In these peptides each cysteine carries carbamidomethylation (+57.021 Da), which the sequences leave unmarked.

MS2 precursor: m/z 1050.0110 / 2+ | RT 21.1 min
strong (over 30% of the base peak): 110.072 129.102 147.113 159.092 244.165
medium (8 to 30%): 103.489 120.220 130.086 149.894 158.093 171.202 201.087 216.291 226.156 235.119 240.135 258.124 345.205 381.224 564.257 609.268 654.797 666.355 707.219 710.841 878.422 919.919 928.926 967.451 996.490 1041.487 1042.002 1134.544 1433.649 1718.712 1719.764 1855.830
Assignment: WASTYPQRPNMTPSTHPK - 90%
Chemical formula: C93H139N27O27S; Calculated monoisotopic mass: 2098.0054 Da; Error: +1.0 ppm; Share of listed intensity explained: 63%; Bonds covered: 6 of 17; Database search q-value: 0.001; Observed mass: 2098.007 Da; Order not shown by the fragments: W1-A2, S3-Y5, P6-T12, P13-T15
Fragment ions:
110.072: H immonium
244.165: y2+
129.102: y1-H2O+
147.113: y1+
159.092: W immonium
226.156: y2-H2O+
235.119: int(HP)
258.124: b2+
1855.830: b16+
919.919: b16-NH3++
1041.487: precursor-NH3++
666.355: y6+
381.224: y3+
1433.649: b12+
609.268: b5+
130.086: y1-NH3+

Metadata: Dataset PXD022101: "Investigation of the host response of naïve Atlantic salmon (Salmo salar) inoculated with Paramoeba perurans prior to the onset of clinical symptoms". The sample was sourced from Salmo salar. The sample: material: blood serum. Protease used: trypsin. Peptides were fragmented with HCD and the spectra were recorded on Q Exactive.